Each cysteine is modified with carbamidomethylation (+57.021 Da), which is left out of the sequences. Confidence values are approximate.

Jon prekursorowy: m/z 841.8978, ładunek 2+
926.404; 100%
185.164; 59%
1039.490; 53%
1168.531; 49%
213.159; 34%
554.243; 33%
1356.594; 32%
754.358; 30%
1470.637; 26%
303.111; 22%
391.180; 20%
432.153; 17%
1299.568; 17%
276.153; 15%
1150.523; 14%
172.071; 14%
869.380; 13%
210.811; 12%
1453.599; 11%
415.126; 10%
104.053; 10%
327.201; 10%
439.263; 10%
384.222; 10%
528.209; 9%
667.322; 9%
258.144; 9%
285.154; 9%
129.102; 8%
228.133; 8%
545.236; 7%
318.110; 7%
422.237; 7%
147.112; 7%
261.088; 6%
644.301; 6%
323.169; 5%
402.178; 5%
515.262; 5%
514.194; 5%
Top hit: VLNGMEIGDSLYDEK (high, 99%)
Modified residues: none | Chemical formula: C72H115N17O27S | Error: -3.5 ppm | Share of listed intensity explained: 90% | Bonds covered: 13 of 14 | Precursor neutral mass: 1681.781 Da | Order not fixed by the main ion series: V1-L2
Assignments:
926.404; 100% y8+
185.164; 59% a2+
1039.490; 53% y9+
1168.531; 49% y10+
213.159; 34% b2+
554.243; 33% y4+
1356.594; 32% y12+
754.358; 30% y6+
1470.637; 26% y13+
303.111; 22% int. NGM
391.180; 20% y3+
432.153; 17% int. NGME
1299.568; 17% y11+
276.153; 15% y2+
1150.523; 14% y10-H2O+
172.071; 14% int. NG
869.380; 13% y7+
210.811; 12% unknown
1453.599; 11% y13-NH3+
415.126; 10% unknown
104.053; 10% imm(M)
327.201; 10% b3+
439.263; 10% unknown
384.222; 10% b4+
528.209; 9% unknown
667.322; 9% y5+
258.144; 9% y2-H2O+
285.154; 9% int. LNG
129.102; 8% y1-H2O+
228.133; 8% int. LN
545.236; 7% unknown
318.110; 7% int. GME
422.237; 7% unknown
147.112; 7% y1+
261.088; 6% int. ME
644.301; 6% b6+
323.169; 5% unknown
402.178; 5% unknown
515.262; 5% b5+
514.194; 5% unknown

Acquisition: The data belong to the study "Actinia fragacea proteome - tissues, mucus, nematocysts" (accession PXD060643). Sample organism: Actinia fragacea. The protease used was trypsin. Instrument used: Q Exactive HF. Fragmentation used: HCD.